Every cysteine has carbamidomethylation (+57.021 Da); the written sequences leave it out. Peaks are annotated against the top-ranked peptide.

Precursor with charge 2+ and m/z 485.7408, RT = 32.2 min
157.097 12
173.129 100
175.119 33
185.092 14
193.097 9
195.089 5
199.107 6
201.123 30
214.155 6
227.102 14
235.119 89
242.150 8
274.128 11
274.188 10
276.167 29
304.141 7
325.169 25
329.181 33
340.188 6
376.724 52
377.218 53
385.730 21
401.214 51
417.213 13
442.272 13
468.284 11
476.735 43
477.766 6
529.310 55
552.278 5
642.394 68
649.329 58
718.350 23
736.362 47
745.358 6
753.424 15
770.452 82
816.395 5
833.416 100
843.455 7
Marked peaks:
mz,ion
175.119,y1 +R
276.167,y2 +T
552.278,y4 +FE
649.329,y5 +P
325.169,y5++
736.362,y6 +S
833.416,y7 +P
417.213,y7++
235.119,b2 +HP
718.350,y6-H2O
816.395,y7-NH3
304.141,b3-H2O
476.735,prec-H2O++
157.097,internal PS-CO
185.092,internal PS
Suggested sequence: HPSPFETR (confidence 99%)
Modified residues: none; Formula: C43H63N13O13; Explained intensity: 43%; Backbone bonds with an ion: 6 of 7; Protein: Peptide maturation (pmbA, O67719); Order not shown by the fragments: F5-E6

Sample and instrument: Organism of origin: Aquifex aeolicus. Sample details: strain: VF5; material: cells; medium: SME mineral medium with thiosulfate under H2/CO2; time: late exponential phase; extract: total protein extract (5% SDS), S-Trap digestion. The digestion used trypsin. Fragmentation: HCD; instrument: Q Exactive.